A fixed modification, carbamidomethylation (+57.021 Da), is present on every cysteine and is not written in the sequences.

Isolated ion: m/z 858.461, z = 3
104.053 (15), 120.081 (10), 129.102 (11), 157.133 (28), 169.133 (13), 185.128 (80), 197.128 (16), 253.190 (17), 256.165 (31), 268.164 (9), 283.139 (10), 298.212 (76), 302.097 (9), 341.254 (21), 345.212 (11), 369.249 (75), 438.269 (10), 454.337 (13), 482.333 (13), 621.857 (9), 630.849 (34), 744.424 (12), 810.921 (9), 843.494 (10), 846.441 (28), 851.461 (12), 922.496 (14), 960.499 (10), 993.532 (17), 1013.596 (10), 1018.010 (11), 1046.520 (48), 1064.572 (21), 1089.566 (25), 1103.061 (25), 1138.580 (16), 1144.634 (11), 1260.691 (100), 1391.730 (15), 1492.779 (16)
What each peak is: 438.27 is y3+; 851.46 is y7+; 922.50 is y8+; 993.53 is y9+; 1064.57 is y10+; 1260.69 is y12+; 630.85 is y12++; 1391.73 is y13+; 1492.78 is y14+; 810.92 is y15++; 846.44 is y16++; 960.50 is y18++; 1018.01 is y19++; 1046.52 is y20++; 1103.06 is y21++; 1138.58 is y22++; 185.13 is b2+; 298.21 is b3+; 369.25 is b4+; 482.33 is b5+; 129.10 is y1-H2O+; 157.13 is a2+; 341.25 is a4+; 454.34 is a5+; 169.13 is int PV-CO; 197.13 is int PV; 256.17 is int ALA; 268.16 is int PVA; 302.10 is int GDE; 104.05 is imm(M)
Interpretation: LALALGDEVAQTMPVAAAANEVYKK - 99%
Modifications: none; Explained intensity: 86%; Protein match: 6-phosphogluconate dehydrogenase NADP-binding domain-containing protein (AXG93_2175s1280, A0A176W809); Stretches of unproven order: L1-A2, E8-V9, P14-V15, A19-V22, Y23-K25

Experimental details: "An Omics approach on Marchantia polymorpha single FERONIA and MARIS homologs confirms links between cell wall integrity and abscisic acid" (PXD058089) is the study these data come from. Species: Marchantia polymorpha. Conditions of this sample: run type: fraction series; material: thallus with rhizoids; pooled conditions: Tak-1, Tak-2, Mpfer-1, Mpmri-1; extract: strong cation exchange fractionation; fraction: SCX fraction 8. Proteins were digested with trypsin. Fragmentation by HCD; spectra measured on Q Exactive Plus.